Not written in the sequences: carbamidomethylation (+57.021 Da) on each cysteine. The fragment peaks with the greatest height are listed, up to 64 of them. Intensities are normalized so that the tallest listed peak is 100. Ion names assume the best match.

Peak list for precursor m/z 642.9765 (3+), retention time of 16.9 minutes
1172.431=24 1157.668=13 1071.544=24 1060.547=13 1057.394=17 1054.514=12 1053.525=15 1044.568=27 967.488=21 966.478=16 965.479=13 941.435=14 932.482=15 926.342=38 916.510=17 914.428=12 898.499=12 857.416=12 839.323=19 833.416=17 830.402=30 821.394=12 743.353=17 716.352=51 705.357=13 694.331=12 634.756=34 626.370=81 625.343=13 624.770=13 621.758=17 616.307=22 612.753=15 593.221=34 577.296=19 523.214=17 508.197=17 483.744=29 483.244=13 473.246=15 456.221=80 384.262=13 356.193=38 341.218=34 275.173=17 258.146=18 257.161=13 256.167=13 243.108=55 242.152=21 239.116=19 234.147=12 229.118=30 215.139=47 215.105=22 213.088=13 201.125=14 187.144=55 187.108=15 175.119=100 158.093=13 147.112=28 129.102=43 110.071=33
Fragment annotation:
ion	m/z
y(1)	175.12
y(5)	577.30
y(6)	705.36
y(7)	833.42
y(8)	932.48
y(9)	1060.55
y(14) 2+	821.39
y(16) 2+	914.43
b(2)	215.11
y(1)-NH3	158.09
y(2)-NH3	257.16
a(2)	187.11
a(3)	258.15
immonium H	110.07
Putative IDs:
- VDACGQHVQVQQSESVR 99%
Chemical formula: C77H127N27O29S | Error: +3.3 ppm | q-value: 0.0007 | From protein: Desmoglein 3 (DSG3, E1BM91) | Location: 868-884 | Observed mass: 1925.908 Da

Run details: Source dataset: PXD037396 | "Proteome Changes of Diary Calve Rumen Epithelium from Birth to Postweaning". Material from Bos taurus was analysed. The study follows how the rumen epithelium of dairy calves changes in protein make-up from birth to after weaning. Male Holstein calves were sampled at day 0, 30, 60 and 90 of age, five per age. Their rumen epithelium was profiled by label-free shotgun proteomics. Proteolysis: trypsin. Instrument: Q Exactive HF (fragmentation by HCD).